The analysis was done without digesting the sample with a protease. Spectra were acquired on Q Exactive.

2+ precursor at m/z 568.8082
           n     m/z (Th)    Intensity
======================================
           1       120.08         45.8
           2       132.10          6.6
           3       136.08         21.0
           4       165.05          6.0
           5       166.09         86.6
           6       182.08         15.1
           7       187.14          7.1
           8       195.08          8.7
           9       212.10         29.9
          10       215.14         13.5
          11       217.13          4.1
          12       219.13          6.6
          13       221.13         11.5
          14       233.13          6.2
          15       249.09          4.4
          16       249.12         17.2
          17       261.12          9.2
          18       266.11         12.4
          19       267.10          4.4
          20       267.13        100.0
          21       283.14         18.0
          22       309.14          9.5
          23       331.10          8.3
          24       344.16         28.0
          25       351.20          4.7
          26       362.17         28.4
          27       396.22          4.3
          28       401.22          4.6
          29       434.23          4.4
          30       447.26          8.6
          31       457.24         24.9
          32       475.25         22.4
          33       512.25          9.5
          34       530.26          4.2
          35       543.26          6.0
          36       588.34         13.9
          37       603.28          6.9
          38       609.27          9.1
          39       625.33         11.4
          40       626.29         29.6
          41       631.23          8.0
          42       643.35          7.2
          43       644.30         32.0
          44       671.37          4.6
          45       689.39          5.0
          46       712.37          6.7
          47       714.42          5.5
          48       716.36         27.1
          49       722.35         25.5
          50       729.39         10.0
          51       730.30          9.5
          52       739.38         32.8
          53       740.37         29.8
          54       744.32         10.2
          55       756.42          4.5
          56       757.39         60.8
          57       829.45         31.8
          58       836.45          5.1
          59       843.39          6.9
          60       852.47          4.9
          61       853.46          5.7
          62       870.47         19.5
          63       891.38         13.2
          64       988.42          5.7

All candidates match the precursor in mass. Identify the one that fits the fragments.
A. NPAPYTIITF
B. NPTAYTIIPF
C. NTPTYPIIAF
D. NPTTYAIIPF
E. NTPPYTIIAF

Choice A, NPAPYTIITF. Matched ions (b and y): 8 for A, 2 for B, 1 for C, 2 for D and 1 for E.

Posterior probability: 0.99
Ion assignments: 166.09 is y1; 267.13 is y2; 212.10 is b2; 283.14 is b3; 543.26 is b5; 644.30 is b6; 757.39 is b7; 870.47 is b8; 249.12 is y2-H2O; 836.45 is y7-H2O; 195.08 is b2-NH3; 266.11 is b3-NH3; 626.29 is b6-H2O; 739.38 is b7-H2O; 740.37 is b7-NH3; 852.47 is b8-H2O; 729.39 is a7; 187.14 is internal TI-CO; 215.14 is internal TI; 233.13 is internal PY-CO; 261.12 is internal PY; 344.16 is internal PYT-H2O; 362.17 is internal PYT; 475.25 is internal PYTI; 530.26 is internal PAPYT; 588.34 is internal PYTII; 643.35 is internal PAPYTI; 689.39 is internal PYTIIT; 136.08 is Imm-Y